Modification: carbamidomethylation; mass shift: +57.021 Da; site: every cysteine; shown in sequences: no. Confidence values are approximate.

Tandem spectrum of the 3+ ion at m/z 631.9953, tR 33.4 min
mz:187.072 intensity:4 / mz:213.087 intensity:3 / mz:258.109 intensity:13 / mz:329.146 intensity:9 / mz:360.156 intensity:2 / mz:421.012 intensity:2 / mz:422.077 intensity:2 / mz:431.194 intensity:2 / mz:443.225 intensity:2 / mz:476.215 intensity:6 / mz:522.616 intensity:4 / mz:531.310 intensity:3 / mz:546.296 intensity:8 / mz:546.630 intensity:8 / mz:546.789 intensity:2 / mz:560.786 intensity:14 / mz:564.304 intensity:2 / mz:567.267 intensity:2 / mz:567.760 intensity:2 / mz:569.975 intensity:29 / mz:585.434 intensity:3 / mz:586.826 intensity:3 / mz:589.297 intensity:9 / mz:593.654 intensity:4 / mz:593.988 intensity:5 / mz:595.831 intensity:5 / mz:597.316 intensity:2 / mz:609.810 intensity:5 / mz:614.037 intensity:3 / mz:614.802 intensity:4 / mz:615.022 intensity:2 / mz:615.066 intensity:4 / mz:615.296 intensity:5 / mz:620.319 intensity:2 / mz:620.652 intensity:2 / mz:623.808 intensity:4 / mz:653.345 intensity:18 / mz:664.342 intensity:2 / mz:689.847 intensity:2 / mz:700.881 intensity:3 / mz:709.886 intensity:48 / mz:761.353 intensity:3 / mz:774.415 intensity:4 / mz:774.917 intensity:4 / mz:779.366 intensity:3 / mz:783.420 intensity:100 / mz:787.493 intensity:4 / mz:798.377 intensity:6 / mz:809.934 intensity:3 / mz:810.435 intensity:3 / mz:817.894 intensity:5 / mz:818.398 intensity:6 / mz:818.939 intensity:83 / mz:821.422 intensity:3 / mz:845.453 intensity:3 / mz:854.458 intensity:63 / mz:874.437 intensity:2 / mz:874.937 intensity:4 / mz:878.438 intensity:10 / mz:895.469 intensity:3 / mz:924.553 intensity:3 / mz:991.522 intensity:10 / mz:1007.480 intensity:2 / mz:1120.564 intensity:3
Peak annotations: [(585.434, "y5"), (787.493, "y7"), (924.553, "y8"), (531.310, "y9++"), (595.831, "y10++"), (653.345, "y11++"), (709.886, "y12++"), (783.420, "y13++"), (818.939, "y14++"), (546.296, "y14+++"), (854.458, "y15++"), (569.975, "y15+++"), (593.654, "y16+++"), (187.072, "b2"), (258.109, "b3"), (329.146, "b4"), (476.215, "b5"), (589.297, "b6"), (761.353, "b14++"), (817.894, "b15++"), (874.437, "b16++"), (586.826, "y10-H2O++"), (700.881, "y12-H2O++"), (774.415, "y13-H2O++"), (809.934, "y14-H2O++"), (845.453, "y15-H2O++"), (546.630, "y14+++ isotope"), (593.988, "y16+++ isotope"), (774.917, "y13-H2O++ isotope"), (810.435, "y14-H2O++ isotope"), (818.398, "b15++ isotope"), (874.937, "b16++ isotope")]
Call: DAAAFIDEHHSDVLLIK (99%)
PTMs: none
Mass error: +0.4 ppm
Matched intensity: 81%
Backbone bonds with an ion: 14 of 16
Protein's organism: Staphylococcus aureus
Observed mass: 1892.964 Da

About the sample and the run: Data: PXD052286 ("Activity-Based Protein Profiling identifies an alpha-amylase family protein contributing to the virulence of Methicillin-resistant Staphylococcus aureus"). The origin of the sample is Staphylococcus aureus. Recorded for this sample: strain: USA300 JE2; material: cells; medium: tryptic soy agar with 100 mM MgCl2; time: 24 h growth; extract: streptavidin enrichment of probe-labelled proteins. Digestion was done with trypsin. Spectra were acquired by CID fragmentation; the instrument was LTQ Orbitrap.